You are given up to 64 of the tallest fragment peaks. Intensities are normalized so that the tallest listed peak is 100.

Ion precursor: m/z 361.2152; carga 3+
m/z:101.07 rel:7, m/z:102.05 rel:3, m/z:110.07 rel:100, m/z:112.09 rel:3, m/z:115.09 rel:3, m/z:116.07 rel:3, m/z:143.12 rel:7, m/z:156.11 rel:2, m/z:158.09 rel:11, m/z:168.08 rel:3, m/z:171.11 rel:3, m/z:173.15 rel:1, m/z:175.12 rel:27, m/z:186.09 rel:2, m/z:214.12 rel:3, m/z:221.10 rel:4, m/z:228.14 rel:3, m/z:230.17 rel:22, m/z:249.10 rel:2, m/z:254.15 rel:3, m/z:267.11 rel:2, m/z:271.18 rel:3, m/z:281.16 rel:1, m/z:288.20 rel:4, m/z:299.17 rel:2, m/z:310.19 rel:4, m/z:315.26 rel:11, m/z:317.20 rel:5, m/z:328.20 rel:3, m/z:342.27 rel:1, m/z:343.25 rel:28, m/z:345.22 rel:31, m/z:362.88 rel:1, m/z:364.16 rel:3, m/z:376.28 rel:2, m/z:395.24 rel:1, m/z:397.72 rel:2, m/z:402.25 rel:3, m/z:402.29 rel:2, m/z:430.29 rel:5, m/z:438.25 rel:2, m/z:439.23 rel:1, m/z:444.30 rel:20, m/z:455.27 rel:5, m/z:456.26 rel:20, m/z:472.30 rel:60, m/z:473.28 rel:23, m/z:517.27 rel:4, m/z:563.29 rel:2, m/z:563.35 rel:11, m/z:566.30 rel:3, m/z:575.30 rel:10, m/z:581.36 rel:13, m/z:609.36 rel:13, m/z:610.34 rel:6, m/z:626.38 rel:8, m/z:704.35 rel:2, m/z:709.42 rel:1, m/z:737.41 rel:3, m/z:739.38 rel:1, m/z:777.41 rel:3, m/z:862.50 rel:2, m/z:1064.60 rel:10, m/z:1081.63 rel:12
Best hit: [+229.1629]-LEHQGIR - very strong, 99%
Mods: a TMT 6/10/11-plex tag on the N-terminus | Calculated monoisotopic mass: 1080.6243 Da | Precursor mass error: -0.5 ppm | Bonds covered: 6 of 6 | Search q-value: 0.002 | Protein's organism: Homo sapiens | Order not shown by the fragments: none
Fragment annotation:
110.07 → imm(H)
472.30 → b2
345.22 → y3
343.25 → b1
175.12 → y1
473.28 → y4
230.17 → cleaved tag
456.26 → y4-NH3
444.30 → a2
581.36 → a3
609.36 → b3
1081.63 → prec
158.09 → y1-NH3
315.26 → a1
101.07 → imm(Q)
143.12 → int(GI-CO)
610.34 → y5
455.27 → y4-H2O
288.20 → y2
271.18 → y2-NH3
171.11 → int(GI)
328.20 → y3-NH3
102.05 → imm(E)
737.41 → b4
777.41 → b5-NH3
112.09 → imm(R-NH3)
249.10 → int(EH-H2O)
397.72 → b5^2
186.09 → int(QG)
267.11 → int(EH)
299.17 → int(QGI)
739.38 → y6
709.42 → a4

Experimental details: The biological material was derived from Homo sapiens. Recorded for this sample: material: esophageal biopsy; multiplexed: Barrett's esophagus, paired adjacent normal and non-Barrett's control biopsies. Cleaved with trypsin. Acquisition instrument: Q Exactive HF-X. Charge deconvolution was applied to those fragments whose charge was readable.